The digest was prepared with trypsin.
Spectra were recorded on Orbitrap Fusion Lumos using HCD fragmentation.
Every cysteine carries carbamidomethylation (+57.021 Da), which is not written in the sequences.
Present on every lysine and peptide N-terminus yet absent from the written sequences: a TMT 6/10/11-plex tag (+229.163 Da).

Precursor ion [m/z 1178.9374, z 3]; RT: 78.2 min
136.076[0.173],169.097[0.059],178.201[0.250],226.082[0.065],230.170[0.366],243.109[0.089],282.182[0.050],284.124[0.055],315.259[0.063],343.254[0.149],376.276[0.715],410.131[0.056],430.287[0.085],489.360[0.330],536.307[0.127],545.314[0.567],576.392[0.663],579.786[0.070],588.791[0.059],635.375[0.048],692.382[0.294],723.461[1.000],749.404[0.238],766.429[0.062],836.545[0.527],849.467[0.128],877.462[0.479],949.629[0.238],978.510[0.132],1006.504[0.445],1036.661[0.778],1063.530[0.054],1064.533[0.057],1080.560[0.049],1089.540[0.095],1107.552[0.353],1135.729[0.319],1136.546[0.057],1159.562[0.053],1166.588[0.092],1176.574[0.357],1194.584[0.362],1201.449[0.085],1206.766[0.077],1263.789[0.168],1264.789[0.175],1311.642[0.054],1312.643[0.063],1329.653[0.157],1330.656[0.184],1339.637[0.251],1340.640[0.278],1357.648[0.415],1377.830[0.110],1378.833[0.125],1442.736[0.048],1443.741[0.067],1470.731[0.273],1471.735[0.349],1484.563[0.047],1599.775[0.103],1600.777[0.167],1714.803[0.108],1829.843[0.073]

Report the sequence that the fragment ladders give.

Since the precursor at m/z 1178.9374 has charge 3+, its neutral mass is 3533.790 Da.

y ladder (C-terminus first), start = water + proton (19.018):
y1 376.276: +357.258 = K(+229.16)
y2 489.360: +113.084 = L/I
y3 576.392: +87.032 = S
y4 723.461: +147.069 = F
y5 836.545: +113.084 = L/I
y6 949.629: +113.084 = L/I
y7 1036.661: +87.032 = S
y8 1135.729: +99.068 = V
y9 1206.766: +71.037 = A
y10 1263.789: +57.023 = G
y11 1377.830: +114.041 = N
From the last y ion to the intact peptide (MH+): 2156.97 = unidentified residues

b series, read from the N-terminus, starting from a proton (1.007):
b1 343.254: +342.247 = L/I with the terminal +229.16
b2 430.287: +87.033 = S
b3 545.314: +115.027 = D
b4 692.382: +147.068 = F
b5 749.404: +57.022 = G
b6 877.462: +128.058 = Q
b7 1006.504: +129.042 = E
b8 1107.552: +101.048 = T
b9 1194.584: +87.032 = S
b10 1357.648: +163.064 = Y
b11 1470.731: +113.083 = L/I
b12 1599.775: +129.044 = E
b13 1714.803: +115.028 = D

The complement of y 1377.830 lies 443.17 from b 1714.803: unidentified residues

The steps fix LSDFGQETSYLED<443.17>NGAVSLLFSLK, where a mass stands for residues that they leave open. L = Leu or Ile.

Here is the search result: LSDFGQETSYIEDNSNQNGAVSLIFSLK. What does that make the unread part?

443.17 Da is NSNQ, whose residues add up to 443.176.
The whole peptide comes to 3533.793 Da, against 3533.790 measured.

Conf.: 99%
Identified fragments: 376.276 y1, 489.360 y2, 576.392 y3, 723.461 y4, 836.545 y5, 949.629 y6, 1036.661 y7, 1135.729 y8, 1206.766 y9, 1263.789 y10, 1377.830 y11, 343.254 b1, 430.287 b2, 545.314 b3, 692.382 b4, 749.404 b5, 877.462 b6, 1006.504 b7, 1107.552 b8, 1194.584 b9, 1357.648 b10, 1470.731 b11, 1599.775 b12, 1714.803 b13, 1089.540 b8-H2O, 1176.574 b9-H2O, 1339.637 b10-H2O, 315.259 a1, 849.467 a6, 978.510 a7, 1166.588 a9, 1329.653 a10, 1442.736 a11, 243.109 internal-NQ, 136.076 immonium Y, 230.170 tag ion, 1264.789 y10 13C, 1330.656 a10 13C, 1340.640 b10-H2O 13C, 1378.833 y11 13C, 1443.741 a11 13C, 1471.735 b11 13C, 1600.777 b12 13C